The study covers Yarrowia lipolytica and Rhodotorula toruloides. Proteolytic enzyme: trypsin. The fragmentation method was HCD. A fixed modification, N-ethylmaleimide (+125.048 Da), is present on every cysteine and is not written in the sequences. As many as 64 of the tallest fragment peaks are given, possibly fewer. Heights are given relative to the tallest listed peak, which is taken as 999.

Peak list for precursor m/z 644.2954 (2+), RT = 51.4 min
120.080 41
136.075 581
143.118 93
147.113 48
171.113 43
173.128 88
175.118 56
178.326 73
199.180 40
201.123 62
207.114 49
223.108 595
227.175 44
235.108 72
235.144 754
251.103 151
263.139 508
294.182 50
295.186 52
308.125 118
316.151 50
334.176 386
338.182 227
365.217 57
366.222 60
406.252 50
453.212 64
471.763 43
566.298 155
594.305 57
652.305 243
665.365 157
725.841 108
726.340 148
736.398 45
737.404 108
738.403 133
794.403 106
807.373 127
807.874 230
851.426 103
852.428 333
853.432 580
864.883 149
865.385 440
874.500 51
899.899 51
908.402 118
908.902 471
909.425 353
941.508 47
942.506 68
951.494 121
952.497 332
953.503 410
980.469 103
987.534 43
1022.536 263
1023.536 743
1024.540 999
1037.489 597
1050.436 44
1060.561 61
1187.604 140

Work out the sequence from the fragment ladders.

For the precursor at m/z 644.2954 in charge state 2+, the neutral mass is 1286.576 Da.

Reading from the C-terminal end, the y series starts at water plus a proton (19.018):
y1 175.118: +156.100 = R
y2 338.182: +163.064 = Y
y3 453.212: +115.030 = D
y4 566.298: +113.086 = L/I
y5 665.365: +99.067 = V
y6 794.403: +129.038 = E
y7 909.425: +115.022 = D
y8 980.469: +71.044 = A
y9 1037.489: +57.020 = G
Delta (MH+ - last y): 250.09 = a gap, perhaps S + Y

b ions in order from the N-terminus, measured from a proton (1.007):
b2 251.103: +250.096 = a gap, perhaps S + Y
b3 308.125: +57.022 = G

Result: <250.096>GADEVLDYR, incomplete where a mass is shown. L = Leu or Ile.

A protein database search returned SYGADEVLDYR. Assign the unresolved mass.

250.096: SY, 250.095 by calculation
Calculated mass 1286.578 Da; observed 1286.576 Da.

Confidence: 0.99
Fragment ions: 136.075 immonium Y, 175.118 y1, 223.108 a2, 251.103 b2, 308.125 b3, 338.182 y2, 453.212 y3, 566.298 y4, 665.365 y5, 794.403 y6, 909.425 y7, 980.469 y8, 1037.489 y9